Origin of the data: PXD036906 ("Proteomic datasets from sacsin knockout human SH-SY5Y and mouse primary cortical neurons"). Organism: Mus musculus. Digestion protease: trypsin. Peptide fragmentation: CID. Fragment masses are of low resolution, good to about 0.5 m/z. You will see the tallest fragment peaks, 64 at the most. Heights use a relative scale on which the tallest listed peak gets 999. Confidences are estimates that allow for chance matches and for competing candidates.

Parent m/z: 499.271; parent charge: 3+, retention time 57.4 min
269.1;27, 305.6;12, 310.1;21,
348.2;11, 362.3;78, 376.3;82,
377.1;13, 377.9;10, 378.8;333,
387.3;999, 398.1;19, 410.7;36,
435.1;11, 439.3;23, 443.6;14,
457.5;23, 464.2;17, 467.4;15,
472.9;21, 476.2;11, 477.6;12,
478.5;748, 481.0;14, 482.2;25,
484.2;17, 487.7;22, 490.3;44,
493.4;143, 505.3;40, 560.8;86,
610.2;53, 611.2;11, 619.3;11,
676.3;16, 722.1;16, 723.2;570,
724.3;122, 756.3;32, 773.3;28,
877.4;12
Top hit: (tmt)-C(cam)GYLPGNEK(tmt) [99%]
Molecular formula: C60[13C]8H108N14[15N]2O19S | Monoisotopic mass: 1494.7906 Da | Intensity explained: 59% | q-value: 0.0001 | Source protein: Proteasome activator complex subunit 2 (Psme2, P97372) | Species: Mus musculus | Residues whose order the peaks leave open: C1-Y3
Assignments:
387.3 → y5^2+
723.2 → b4
493.4 → parent-18^3+
724.3 → b4 isotope
560.8 → b8^2+
376.3 → y1
610.2 → b3
505.3 → y2
410.7 → b5^2+
773.3 → y5
439.3 → b6^2+
310.1 → y3^2+
377.1 → y1 isotope
877.4 → b6
611.2 → b3 isotope